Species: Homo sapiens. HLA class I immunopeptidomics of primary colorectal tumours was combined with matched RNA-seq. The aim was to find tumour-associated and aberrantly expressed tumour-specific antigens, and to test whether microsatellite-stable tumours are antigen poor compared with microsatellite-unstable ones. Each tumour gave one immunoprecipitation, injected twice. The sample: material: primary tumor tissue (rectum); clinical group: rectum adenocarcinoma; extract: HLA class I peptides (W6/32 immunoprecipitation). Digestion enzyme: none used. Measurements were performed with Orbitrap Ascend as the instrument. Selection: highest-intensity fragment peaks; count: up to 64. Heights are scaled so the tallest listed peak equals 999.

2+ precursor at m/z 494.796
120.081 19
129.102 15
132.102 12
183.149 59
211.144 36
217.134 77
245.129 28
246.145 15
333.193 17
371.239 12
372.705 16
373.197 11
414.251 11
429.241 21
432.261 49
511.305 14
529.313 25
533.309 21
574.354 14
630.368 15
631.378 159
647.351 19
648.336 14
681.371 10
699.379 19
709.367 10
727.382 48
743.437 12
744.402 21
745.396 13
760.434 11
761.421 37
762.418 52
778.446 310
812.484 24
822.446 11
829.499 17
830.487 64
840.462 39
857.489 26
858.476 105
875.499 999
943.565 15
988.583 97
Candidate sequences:
1) LPFGKVTNL (confidence 0.70)
2) LPFGKVTNI (confidence 0.30)
Leucine and isoleucine cannot be told apart here.
Explained peaks for the first candidate:
120.081  imm(F)
132.102  y1
183.149  a2
211.144  b2
217.134  internal PF-CO
245.129  internal PF
246.145  y2
333.193  internal FGK
432.261  internal FGKV
529.313  internal PFGKV
574.354  y5
631.378  y6
760.434  y7-H2O
761.421  y7-NH3
778.446  y7
829.499  a8
840.462  b8-NH3
857.489  b8
858.476  y8-NH3
875.499  y8
988.583  precursor